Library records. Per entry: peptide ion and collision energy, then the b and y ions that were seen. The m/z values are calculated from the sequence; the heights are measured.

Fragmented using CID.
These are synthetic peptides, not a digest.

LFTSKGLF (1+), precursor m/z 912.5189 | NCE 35
261.160, 10 b2;
336.192, 3 y3;
362.207, 40 b3;
449.239, 32 b4;
464.287, 82 y4;
551.319, 82 y5;
577.334, 147 b5;
634.356, 186 b6;
652.366, 117 y6;
747.440, 999 b7;
799.435, 17 y7

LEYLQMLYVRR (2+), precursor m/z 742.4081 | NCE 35
243.134, 63 b2;
331.220, 9 y2;
406.197, 115 b3;
419.242, 13 y6²⁺;
430.288, 11 y3;
483.271, 23 y7²⁺;
519.281, 39 b4;
539.813, 39 y8²⁺;
593.352, 50 y4;
621.345, 999 y9²⁺;
647.340, 33 b5;
655.352, 8 b10²⁺;
685.866, 36 y10²⁺;
706.436, 52 y5;
778.380, 40 b6;
837.476, 50 y6;
891.464, 18 b7;
965.535, 46 y7;
1054.528, 13 b8;
1078.619, 12 y8;
1153.596, 13 b9;
1241.682, 10 y9;
1309.697, 220 b10;
1370.725, 1 y10

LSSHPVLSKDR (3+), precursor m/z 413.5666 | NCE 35
175.119, 34 y1;
201.123, 106 b2;
209.624, 6 y3²⁺;
213.111, 2 b4²⁺;
253.140, 34 y4²⁺;
288.155, 13 b3;
290.146, 20 y2;
309.682, 12 y5²⁺;
311.171, 27 b6²⁺;
359.216, 8 y6²⁺;
367.713, 22 b7²⁺;
407.743, 999 y7²⁺;
411.229, 1 b8²⁺;
418.241, 14 y3;
425.214, 27 b4;
475.277, 3 b9²⁺;
476.272, 219 y8²⁺;
505.273, 66 y4;
519.788, 736 y9²⁺;
522.267, 1 b5;
532.790, 56 b10²⁺;
563.304, 838 y10²⁺;
618.357, 62 y5;
621.336, 23 b6;
717.425, 4 y6;
734.420, 13 b7;
814.478, 129 y7;
821.452, 5 b8;
951.537, 3 y8

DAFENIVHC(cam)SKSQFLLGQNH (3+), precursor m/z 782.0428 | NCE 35
228.104, 8 y4²⁺;
270.120, 100 y2;
334.140, 96 b3;
341.188, 26 y6²⁺;
398.178, 40 y3;
455.200, 708 y4;
463.182, 74 b4;
522.267, 39 y9²⁺;
568.284, 587 y5;
577.225, 123 b5;
586.315, 148 y10²⁺;
587.253, 45 b10²⁺;
629.831, 156 y11²⁺;
651.301, 135 b11²⁺;
681.368, 611 y6;
690.309, 325 b6;
694.817, 253 b12²⁺;
709.846, 639 y12²⁺;
758.846, 528 b13²⁺;
778.375, 4 y13²⁺;
789.378, 103 b7;
827.910, 499 y14²⁺;
828.436, 999 y7;
832.380, 191 b14²⁺;
884.452, 331 y15²⁺;
888.922, 350 b15²⁺;
926.437, 291 b8;
941.473, 733 y16²⁺;
945.464, 540 b16²⁺;
956.495, 134 y8;
973.975, 130 b17²⁺;
1005.994, 619 y17²⁺;
1038.004, 219 b18²⁺;
1043.527, 394 y9;
1079.529, 278 y18²⁺;
1086.467, 292 b9;
1095.026, 699 b19²⁺;
1171.622, 42 y10;
1173.499, 305 b10;
1258.654, 72 y11;
1301.594, 142 b11;
1388.626, 33 b12;
1418.685, 30 y12;
1516.685, 1 b13;
1555.743, 8 y13;
1654.812, 3 y14;
1663.753, 10 b14;
1776.837, 4 b15;
1889.921, 3 b16

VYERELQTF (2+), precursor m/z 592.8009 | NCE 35
166.086, 9 y1;
263.139, 88 b2;
267.134, 506 y2;
339.166, 11 b5²⁺;
392.182, 28 b3;
395.193, 160 y3;
397.214, 1 y6²⁺;
459.738, 95 b7²⁺;
508.277, 22 y4;
510.261, 589 b8²⁺;
543.267, 34 y8²⁺;
548.283, 73 b4;
637.319, 23 y5;
677.325, 91 b5;
790.409, 531 b6;
793.420, 71 y6;
918.468, 999 b7;
922.463, 191 y7;
1019.516, 176 b8;
1085.526, 14 y8

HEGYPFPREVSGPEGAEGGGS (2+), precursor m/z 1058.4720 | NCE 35
324.130, 27 b3;
406.157, 20 y5;
477.194, 17 y6;
487.194, 355 b4;
534.215, 71 y7;
584.246, 23 b5;
650.309, 14 b11²⁺;
663.258, 21 y8;
678.820, 11 b12²⁺;
693.318, 31 y15²⁺;
727.347, 47 b13²⁺;
731.315, 232 b6;
760.311, 150 y9;
766.852, 12 y16²⁺;
791.868, 102 b14²⁺;
815.379, 129 y17²⁺;
817.332, 186 y10;
820.379, 94 b15²⁺;
828.367, 23 b7;
855.897, 365 b16²⁺;
896.910, 74 y18²⁺;
904.364, 151 y11;
920.418, 999 b17²⁺;
925.421, 166 y19²⁺;
948.929, 270 b18²⁺;
977.440, 361 b19²⁺;
984.469, 90 b8;
989.943, 104 y20²⁺;
1003.433, 82 y12;
1005.951, 332 b20²⁺;
1113.511, 107 b9;
1132.475, 12 y13;
1212.580, 298 b10;
1288.576, 31 y14;
1299.612, 81 b11;
1356.633, 176 b12;
1385.629, 548 y15;
1453.686, 16 b13;
1532.698, 62 y16;
1582.729, 254 b14;
1629.750, 908 y17;
1639.750, 33 b15;
1710.787, 41 b16;
1792.814, 94 y18;
1839.830, 10 b17;
1849.835, 380 y19;
1978.878, 67 y20

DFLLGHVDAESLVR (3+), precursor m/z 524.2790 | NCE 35
175.119, 18 y1;
237.655, 6 y4²⁺;
263.103, 163 b2;
274.187, 31 y2;
302.177, 4 y5²⁺;
337.695, 8 y6²⁺;
342.179, 1 b6²⁺;
376.187, 123 b3;
387.271, 21 y3;
391.713, 1 b7²⁺;
395.209, 2 y7²⁺;
444.743, 4 y8²⁺;
449.227, 14 b8²⁺;
474.303, 81 y4;
484.745, 27 b9²⁺;
489.271, 86 b4;
513.272, 18 y9²⁺;
541.783, 376 y10²⁺;
546.292, 3 b5;
549.267, 52 b10²⁺;
592.783, 23 b11²⁺;
598.325, 500 y11²⁺;
603.346, 23 y5;
649.325, 19 b12²⁺;
654.867, 999 y12²⁺;
674.383, 15 y6;
683.351, 3 b6;
728.401, 1 y13²⁺;
782.420, 3 b7;
789.410, 11 y7;
888.479, 5 y8;
897.446, 9 b8;
968.484, 7 b9;
1082.559, 1 y10;
1097.526, 4 b10;
1184.558, 1 b11

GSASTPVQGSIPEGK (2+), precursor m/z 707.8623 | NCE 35
204.134, 21 y2;
216.098, 1 b3;
303.130, 15 b4;
333.177, 26 y3;
344.187, 2 y7²⁺;
404.178, 86 b5;
408.217, 1 y8²⁺;
430.230, 817 y4;
457.751, 4 y9²⁺;
501.230, 2 b6;
506.277, 126 y10²⁺;
543.314, 60 y5;
556.801, 73 y11²⁺;
600.299, 72 b7;
600.317, 72 y12²⁺;
630.346, 35 y6;
635.836, 52 y13²⁺;
679.352, 7 y14²⁺;
687.367, 161 y7;
728.357, 28 b8;
785.379, 15 b9;
815.426, 117 y8;
872.411, 30 b10;
914.494, 20 y9;
985.495, 372 b11;
1011.547, 999 y10;
1082.548, 6 b12;
1112.595, 91 y11;
1199.627, 24 y12;
1211.590, 51 b13;
1268.612, 8 b14;
1270.664, 2 y13

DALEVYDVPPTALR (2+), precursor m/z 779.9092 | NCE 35
288.203, 7 y2;
300.155, 12 b3;
359.240, 15 y3;
429.198, 52 b4;
460.288, 1 y4;
528.266, 100 b5;
557.341, 19 y5;
565.814, 1 y10²⁺;
630.335, 10 y11²⁺;
654.393, 999 y6;
686.877, 7 y12²⁺;
691.330, 79 b6;
722.396, 1 y13²⁺;
753.462, 99 y7;
806.357, 64 b7;
868.489, 133 y8;
905.425, 718 b8;
1002.478, 16 b9;
1031.552, 261 y9;
1099.531, 1 b10;
1130.620, 65 y10;
1200.578, 17 b11;
1259.663, 12 y11;
1271.615, 12 b12;
1372.747, 1 y12;
1384.699, 23 b13

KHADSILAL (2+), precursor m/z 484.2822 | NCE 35
203.139, 167 y2;
266.161, 21 b2;
270.132, 1 b5²⁺;
316.223, 43 y3;
326.674, 3 b6²⁺;
337.198, 34 b3;
383.216, 97 b7²⁺;
418.735, 999 b8²⁺;
420.235, 2 y8²⁺;
429.307, 16 y4;
452.225, 43 b4;
516.339, 9 y5;
539.257, 9 b5;
631.366, 14 y6;
652.341, 106 b6;
702.403, 17 y7;
765.425, 361 b7;
836.462, 181 b8;
839.462, 6 y8

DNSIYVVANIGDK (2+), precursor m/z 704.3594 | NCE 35
230.077, 47 b2;
262.140, 46 y2;
317.109, 50 b3;
319.161, 210 y3;
358.701, 5 y7²⁺;
408.235, 6 y8²⁺;
430.193, 110 b4;
432.245, 209 y4;
546.288, 354 y5;
546.308, 354 y10²⁺;
589.824, 54 y11²⁺;
593.257, 132 b5;
617.325, 396 y6;
646.846, 51 y12²⁺;
692.325, 303 b6;
716.394, 406 y7;
791.393, 123 b7;
815.462, 313 y8;
862.430, 204 b8;
976.473, 96 b9;
978.525, 999 y9;
1089.557, 184 b10;
1091.609, 99 y10;
1146.579, 99 b11;
1178.642, 59 y11;
1261.606, 46 b12;
1292.684, 2 y12

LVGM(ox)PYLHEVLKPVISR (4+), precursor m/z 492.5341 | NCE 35
175.119, 1 y1;
188.121, 10 y3²⁺;
213.160, 57 b2;
262.151, 1 y2;
270.181, 3 b3;
271.517, 1 y7³⁺;
286.182, 16 y5²⁺;
304.539, 2 y8³⁺;
347.554, 1 y9³⁺;
375.235, 7 y3;
393.240, 4 y10³⁺;
406.771, 2 y7²⁺;
417.217, 14 b4;
430.935, 1 y11³⁺;
456.305, 11 y8²⁺;
464.241, 20 b8²⁺;
474.303, 49 y4;
485.289, 2 y12³⁺;
498.611, 1 b13³⁺;
514.269, 2 b5;
517.640, 199 y13³⁺;
520.827, 7 y9²⁺;
528.763, 2 b9²⁺;
531.634, 1 b14³⁺;
569.328, 1 b15³⁺;
571.356, 16 y5;
578.297, 7 b10²⁺;
585.659, 999 y15³⁺;
589.356, 12 y10²⁺;
598.339, 1 b16³⁺;
645.898, 18 y11²⁺;
677.333, 2 b6;
698.886, 14 b12²⁺;
699.451, 5 y6;
727.430, 3 y12²⁺;
747.413, 1 b13²⁺;
775.956, 275 y13²⁺;
790.417, 1 b7;
796.947, 1 b14²⁺;
812.535, 1 y7;
849.474, 1 y14²⁺;
853.489, 3 b15²⁺;
911.604, 1 y8;
927.476, 1 b8;
927.519, 1 y16²⁺;
1056.518, 2 b9;
1155.587, 2 b10;
1268.671, 1 b11;
1290.789, 1 y11

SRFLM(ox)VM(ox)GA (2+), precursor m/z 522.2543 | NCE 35
244.140, 64 b2;
294.112, 132 y3;
375.702, 79 b6²⁺;
391.209, 28 b3;
393.180, 204 y4;
449.220, 999 b7²⁺;
477.730, 560 b8²⁺;
504.293, 406 b4